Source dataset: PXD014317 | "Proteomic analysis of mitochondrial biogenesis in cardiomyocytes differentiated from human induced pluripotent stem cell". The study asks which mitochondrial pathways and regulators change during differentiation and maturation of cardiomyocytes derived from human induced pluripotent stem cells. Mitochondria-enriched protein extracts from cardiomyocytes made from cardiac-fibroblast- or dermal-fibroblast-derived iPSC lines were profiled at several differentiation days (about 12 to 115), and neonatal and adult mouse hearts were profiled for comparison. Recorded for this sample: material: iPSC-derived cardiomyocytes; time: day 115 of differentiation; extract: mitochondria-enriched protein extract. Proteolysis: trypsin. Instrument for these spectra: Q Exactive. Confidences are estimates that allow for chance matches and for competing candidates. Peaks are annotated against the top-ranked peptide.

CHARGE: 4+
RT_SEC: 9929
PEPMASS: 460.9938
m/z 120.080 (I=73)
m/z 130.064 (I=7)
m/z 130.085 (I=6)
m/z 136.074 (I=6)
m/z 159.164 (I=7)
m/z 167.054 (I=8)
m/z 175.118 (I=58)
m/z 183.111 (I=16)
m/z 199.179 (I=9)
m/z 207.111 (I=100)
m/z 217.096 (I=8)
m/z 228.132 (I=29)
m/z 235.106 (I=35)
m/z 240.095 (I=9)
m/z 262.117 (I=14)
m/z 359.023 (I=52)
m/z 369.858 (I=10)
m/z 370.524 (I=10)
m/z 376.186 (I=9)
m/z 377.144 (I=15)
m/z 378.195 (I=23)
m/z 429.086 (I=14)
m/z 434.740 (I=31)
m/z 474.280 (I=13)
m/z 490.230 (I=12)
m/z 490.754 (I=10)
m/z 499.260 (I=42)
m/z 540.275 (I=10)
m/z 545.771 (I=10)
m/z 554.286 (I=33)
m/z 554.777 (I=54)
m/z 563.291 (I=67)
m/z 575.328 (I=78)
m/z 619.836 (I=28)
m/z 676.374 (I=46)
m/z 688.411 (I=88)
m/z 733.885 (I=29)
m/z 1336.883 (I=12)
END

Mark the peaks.
175.118 -> y1, 378.195 -> y6^2, 434.740 -> y7^2, 499.260 -> y8^2, 563.291 -> y9^2, 619.836 -> y10^2, 676.374 -> y11^2, 733.885 -> y12^2, 228.132 -> b2, 490.230 -> b4, 490.754 -> y8-17^2, 554.286 -> y9-18^2, 554.777 -> y9-17^2, 262.117 -> int(NF), 376.186 -> int(FDL), 377.144 -> int(NFD), 120.080 -> imm F

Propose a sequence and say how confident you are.
LNFDLIQELSHEARR - very strong